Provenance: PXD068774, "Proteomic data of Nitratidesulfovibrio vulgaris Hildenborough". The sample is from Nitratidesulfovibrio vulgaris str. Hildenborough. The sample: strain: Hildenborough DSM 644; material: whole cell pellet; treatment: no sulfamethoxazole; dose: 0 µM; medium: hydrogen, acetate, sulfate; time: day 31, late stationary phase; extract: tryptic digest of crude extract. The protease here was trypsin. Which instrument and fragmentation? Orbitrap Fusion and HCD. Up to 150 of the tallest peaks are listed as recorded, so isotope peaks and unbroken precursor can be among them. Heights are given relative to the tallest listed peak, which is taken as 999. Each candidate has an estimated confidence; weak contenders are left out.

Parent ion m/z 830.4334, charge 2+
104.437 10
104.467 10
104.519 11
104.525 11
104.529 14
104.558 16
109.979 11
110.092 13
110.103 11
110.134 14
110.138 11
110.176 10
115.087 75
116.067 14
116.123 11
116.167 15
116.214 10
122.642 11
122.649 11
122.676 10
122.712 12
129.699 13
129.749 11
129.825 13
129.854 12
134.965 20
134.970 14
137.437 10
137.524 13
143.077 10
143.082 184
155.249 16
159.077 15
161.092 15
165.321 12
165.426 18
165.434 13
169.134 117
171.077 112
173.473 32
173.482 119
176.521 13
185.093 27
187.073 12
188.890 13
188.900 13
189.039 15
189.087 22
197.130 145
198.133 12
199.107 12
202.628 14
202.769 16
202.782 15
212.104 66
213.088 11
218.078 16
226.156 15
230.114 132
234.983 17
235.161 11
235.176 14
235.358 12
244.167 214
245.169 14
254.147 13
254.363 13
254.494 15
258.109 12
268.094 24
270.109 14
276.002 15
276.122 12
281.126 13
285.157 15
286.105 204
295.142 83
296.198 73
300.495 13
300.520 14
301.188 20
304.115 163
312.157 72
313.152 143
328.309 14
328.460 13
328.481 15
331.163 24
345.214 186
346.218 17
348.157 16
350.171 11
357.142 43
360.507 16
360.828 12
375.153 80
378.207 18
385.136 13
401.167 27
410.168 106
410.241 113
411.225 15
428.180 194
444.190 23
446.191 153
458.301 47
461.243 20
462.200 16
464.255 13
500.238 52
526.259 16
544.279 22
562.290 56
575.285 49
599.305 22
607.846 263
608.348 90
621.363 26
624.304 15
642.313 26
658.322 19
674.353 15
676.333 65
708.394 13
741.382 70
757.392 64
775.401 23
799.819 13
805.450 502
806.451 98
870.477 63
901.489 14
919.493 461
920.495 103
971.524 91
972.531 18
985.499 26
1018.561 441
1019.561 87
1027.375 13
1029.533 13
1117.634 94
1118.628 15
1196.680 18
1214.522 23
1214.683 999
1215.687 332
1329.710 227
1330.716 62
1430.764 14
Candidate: AASTDPVVNPSYITPK
Assignment confidence: 99%
Next best: -
Chemical formula: C74H118N18O25; Calculated mass: 1658.8516 Da; Matched intensity: 78%; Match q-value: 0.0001; Source protein: Adenylyl-sulphate reductase, alpha subunit (aprA, Q72DT2); Species: Nitratidesulfovibrio vulgaris; Neutral mass: 1658.852 Da
Fragment ions: 1214.683 is y11; 805.450 is y7; 919.493 is y8; 1018.561 is y9; 1215.687 is y11 iso1; 607.846 is y11^2; 1329.710 is y12; 244.167 is y2; 286.105 is internal STD-18; 428.180 is b5-18; 345.214 is y3; 143.082 is b2; 304.115 is internal STD; 446.191 is b5; 197.130 is internal PV; 313.152 is b4-18; 230.114 is b3; 169.134 is internal PV-28; 410.241 is internal PVVN; 171.077 is internal ST-18; 920.495 is y8 iso1; 806.451 is y7 iso1; 1117.634 is y10; 608.348 is y11^2 iso1; 1019.561 is y9 iso1; 375.153 is internal ASTD; 115.087 is a2; 296.198 is internal PVV; 312.157 is internal DPV; 741.382 is b8; 212.104 is b3-18; 1330.716 is y12 iso1; 562.290 is internal PSYIT; 458.301 is y4; 185.093 is internal PS; 401.167 is internal STDP; 642.313 is b7; 621.363 is y5; 331.163 is b4; 189.087 is internal ST; 461.243 is internal PSYI; 378.207 is internal YIT; 1196.680 is y11-18; 346.218 is y3 iso1; 348.157 is internal PSY; 462.200 is internal NPSY; 159.077 is internal AS; 1118.628 is y10 iso1; 161.092 is internal ST-28; 226.156 is y2-18; 624.304 is b7-18; 411.225 is internal DPVV; 1430.764 is y13; 901.489 is y8-18; 245.169 is y2 iso1; 708.394 is y6; 199.107 is internal TP; 198.133 is internal PV iso1; 213.088 is internal DP